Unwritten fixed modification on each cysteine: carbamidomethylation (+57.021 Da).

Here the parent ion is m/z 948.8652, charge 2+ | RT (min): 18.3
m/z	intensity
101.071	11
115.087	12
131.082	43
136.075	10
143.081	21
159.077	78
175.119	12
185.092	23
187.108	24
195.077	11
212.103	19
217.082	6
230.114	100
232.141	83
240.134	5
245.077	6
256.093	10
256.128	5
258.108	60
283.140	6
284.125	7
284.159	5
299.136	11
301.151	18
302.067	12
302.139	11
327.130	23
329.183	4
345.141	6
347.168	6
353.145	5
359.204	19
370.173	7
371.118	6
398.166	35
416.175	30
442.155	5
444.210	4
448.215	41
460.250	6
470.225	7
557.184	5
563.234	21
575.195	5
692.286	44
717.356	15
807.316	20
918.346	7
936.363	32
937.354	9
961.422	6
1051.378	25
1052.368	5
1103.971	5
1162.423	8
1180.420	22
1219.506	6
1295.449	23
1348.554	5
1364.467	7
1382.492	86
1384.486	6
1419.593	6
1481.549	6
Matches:
#1 SAAADVSDEDEDEDTDGR (secure)
Theoretical neutral mass: 1895.7141 Da | Intensity explained: 76% | Backbone bonds with an ion: 16 of 17 | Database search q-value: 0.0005 | Taxon: Mus musculus | Peptide ends: one end was not made by the enzyme | Residues whose order the peaks leave open: S1-A2
Identified fragments: 175.119 [y1+], 232.141 [y2+], 347.168 [y3+], 448.215 [y4+], 563.234 [y5+], 692.286 [y6+], 807.316 [y7+], 936.363 [y8+], 1051.378 [y9+], 1180.420 [y10+], 1295.449 [y11+], 1382.492 [y12+], 1481.549 [y13+], 159.077 [b2+], 230.114 [b3+], 301.151 [b4+], 416.175 [b5+], 918.346 [y8-H2O+], 1162.423 [y10-H2O+], 1364.467 [y12-H2O+], 212.103 [b3-H2O+], 283.140 [b4-H2O+], 398.166 [b5-H2O+], 131.082 [a2+], 115.087 [internal-AA-CO], 143.081 [internal-AA], 187.108 [internal-VS], 217.082 [internal-DT], 245.077 [internal-DE], 258.108 [internal-AAD]

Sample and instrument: The sample is from Mus musculus. Digestion enzyme: trypsin. The peptides were measured on Q Exactive HF.